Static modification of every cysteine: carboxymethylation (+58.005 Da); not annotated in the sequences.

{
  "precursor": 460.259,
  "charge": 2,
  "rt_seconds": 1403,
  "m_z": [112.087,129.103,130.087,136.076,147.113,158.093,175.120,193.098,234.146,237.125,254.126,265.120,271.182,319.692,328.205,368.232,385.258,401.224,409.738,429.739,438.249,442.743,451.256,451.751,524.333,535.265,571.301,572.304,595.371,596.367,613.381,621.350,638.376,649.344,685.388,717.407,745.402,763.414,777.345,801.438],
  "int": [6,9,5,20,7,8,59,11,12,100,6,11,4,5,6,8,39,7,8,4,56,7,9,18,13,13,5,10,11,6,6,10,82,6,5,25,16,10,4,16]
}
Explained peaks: y1 = 175.120, y3 = 385.258, y4++ = 271.182, y5++ = 328.205, b2 = 265.120, b4 = 535.265, b6 = 745.402, y1-NH3 = 158.093, y3-NH3 = 368.232, y4-NH3 = 524.333, y5-NH3 = 638.376, y5-NH3++ = 319.692, a2 = 237.125, a6 = 717.407, prec-H2O++ = 451.256, prec-NH3++ = 451.751, imm R-NH3 = 112.087, imm Y = 136.076
Top hit: YTNRPLR (doubtful, 35%); YTNPRLR (doubtful, 30%)
The peaks leave doubt about the order of one residue pair.
Precursor neutral mass: 918.503 Da

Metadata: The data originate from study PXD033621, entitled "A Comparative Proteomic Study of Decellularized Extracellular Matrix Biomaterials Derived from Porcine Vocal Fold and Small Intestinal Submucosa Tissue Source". This one is from Sus scrofa. Protease for the digest: trypsin. The instrument in this experiment was Orbitrap Fusion.